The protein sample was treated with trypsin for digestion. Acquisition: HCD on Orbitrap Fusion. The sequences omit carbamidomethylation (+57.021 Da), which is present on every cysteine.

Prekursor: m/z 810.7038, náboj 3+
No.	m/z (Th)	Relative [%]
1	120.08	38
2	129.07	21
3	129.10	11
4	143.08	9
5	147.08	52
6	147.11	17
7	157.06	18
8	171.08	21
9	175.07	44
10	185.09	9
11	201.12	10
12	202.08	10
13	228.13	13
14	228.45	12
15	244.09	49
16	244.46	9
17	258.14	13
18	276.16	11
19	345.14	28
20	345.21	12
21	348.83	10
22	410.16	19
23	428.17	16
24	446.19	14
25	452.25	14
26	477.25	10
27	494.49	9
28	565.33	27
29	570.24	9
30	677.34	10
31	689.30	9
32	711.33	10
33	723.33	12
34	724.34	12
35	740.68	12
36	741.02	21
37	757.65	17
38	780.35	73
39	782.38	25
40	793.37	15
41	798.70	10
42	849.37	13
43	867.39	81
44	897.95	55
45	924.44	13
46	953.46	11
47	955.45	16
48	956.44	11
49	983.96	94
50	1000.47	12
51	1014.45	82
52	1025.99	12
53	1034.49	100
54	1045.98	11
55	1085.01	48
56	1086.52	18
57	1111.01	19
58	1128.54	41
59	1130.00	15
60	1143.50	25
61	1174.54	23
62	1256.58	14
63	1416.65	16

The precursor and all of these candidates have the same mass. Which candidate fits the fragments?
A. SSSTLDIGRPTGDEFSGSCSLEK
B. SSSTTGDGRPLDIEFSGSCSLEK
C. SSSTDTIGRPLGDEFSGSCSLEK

Option B. Tally of matched b and y ions: 13 for A, 19 for B and 13 for C.

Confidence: 0.99
Matched peaks:
y1 147.11
y2 276.16
y6 723.33
y7 780.35
y8 867.39
y9 1014.45
y10 1143.50
y11 1256.58
y16(2+) 897.95
y17(2+) 955.45
y18(2+) 983.96
y19(2+) 1034.49
y20(2+) 1085.01
y21(2+) 1128.54
b2 175.07
b9 849.37
b12 1174.54
b14 1416.65
b15(2+) 782.38
y1-18 129.10
y2-18 258.14
y19-17(2+) 1025.99
b2-18 157.06
b3-18 244.09
b4-18 345.14
b5-18 446.19
a2 147.08
internal SL 201.12
imm(F) 120.08